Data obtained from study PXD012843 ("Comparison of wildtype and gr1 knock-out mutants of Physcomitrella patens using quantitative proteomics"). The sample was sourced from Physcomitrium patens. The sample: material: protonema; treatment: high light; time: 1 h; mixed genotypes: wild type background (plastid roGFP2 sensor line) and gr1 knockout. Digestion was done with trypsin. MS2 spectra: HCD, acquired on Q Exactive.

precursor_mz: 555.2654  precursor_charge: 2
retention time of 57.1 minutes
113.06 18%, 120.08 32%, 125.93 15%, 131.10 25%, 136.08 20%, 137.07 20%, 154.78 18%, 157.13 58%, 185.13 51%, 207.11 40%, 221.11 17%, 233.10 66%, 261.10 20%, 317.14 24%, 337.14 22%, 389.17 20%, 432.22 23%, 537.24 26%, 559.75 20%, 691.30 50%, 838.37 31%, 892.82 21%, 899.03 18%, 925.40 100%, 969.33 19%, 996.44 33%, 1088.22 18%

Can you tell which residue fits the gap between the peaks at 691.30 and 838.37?
It works out to 147.07, which fits phenylalanine (F) (residue mass 147.07).

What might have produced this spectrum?
IASFSGDEQR
Estimated confidence: 0.99

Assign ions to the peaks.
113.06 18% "?", 120.08 32% "immonium F", 125.93 15% "?", 131.10 25% "?", 136.08 20% "?", 137.07 20% "?", 154.78 18% "?", 157.13 58% "a2", 185.13 51% "b2", 207.11 40% "?", 221.11 17% "?", 233.10 66% "?", 261.10 20% "?", 317.14 24% "?", 337.14 22% "y6-H2O²⁺", 389.17 20% "?", 432.22 23% "y3", 537.24 26% "?", 559.75 20% "?", 691.30 50% "y6", 838.37 31% "y7", 892.82 21% "?", 899.03 18% "?", 925.40 100% "y8", 969.33 19% "?", 996.44 33% "y9", 1088.22 18% "?"

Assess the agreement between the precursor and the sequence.
Compared with the calculated m/z (555.2647), the error amounts to +1.2 ppm.

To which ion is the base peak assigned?
For m/z 925.40, the assignment is y8: the last 8 residues (SFSGDEQR), charge 1+.

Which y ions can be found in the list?
y3, y6, y7, y8 and y9.